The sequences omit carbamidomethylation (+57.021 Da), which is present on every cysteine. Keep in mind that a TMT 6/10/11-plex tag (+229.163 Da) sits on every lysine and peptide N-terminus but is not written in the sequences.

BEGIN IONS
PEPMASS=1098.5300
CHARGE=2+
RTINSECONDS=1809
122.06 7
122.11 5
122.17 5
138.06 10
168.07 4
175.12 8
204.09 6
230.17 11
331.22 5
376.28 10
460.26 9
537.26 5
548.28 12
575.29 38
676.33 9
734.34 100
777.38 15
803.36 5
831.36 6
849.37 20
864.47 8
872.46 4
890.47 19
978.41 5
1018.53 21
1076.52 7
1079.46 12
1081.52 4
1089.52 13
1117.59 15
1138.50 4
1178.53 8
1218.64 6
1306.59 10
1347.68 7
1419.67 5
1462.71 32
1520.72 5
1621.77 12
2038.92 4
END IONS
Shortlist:
1. TEDTTIQVTEN[Deamidated]GESSQAR [99%]
Elemental formula: C85[13C]4H147N24[15N]O39 | Calculated mass: 2195.0393 Da | Intensity explained: 83% | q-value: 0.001 | Taxon: Mus musculus
Peak assignments: 175.12 y1 | 230.17 tag ion | 331.22 b1 | 460.26 b2 | 548.28 y5 | 575.29 b3 | 676.33 b4 | 734.34 y7 | 777.38 b5 | 831.36 y8-H2O | 849.37 y8 | 872.46 b6-H2O | 890.47 b6 | 978.41 y9 | 1018.53 b7 | 1079.46 y10 | 1089.52 p-H2O^2 | 1117.59 b8 | 1178.53 y11 | 1218.64 b9 | 1306.59 y12 | 1347.68 b10 | 1419.67 y13 | 1462.71 b11 | 1520.72 y14 | 1621.77 y15

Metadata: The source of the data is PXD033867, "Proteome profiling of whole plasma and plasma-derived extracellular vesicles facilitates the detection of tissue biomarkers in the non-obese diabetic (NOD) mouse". Derived from Mus musculus. Recorded for this sample: strain: NOD; fraction: HiRIEF fraction 01. Proteins were subjected to digestion with trypsin. Fragmentation was carried out by HCD, with Q Exactive HF as the instrument.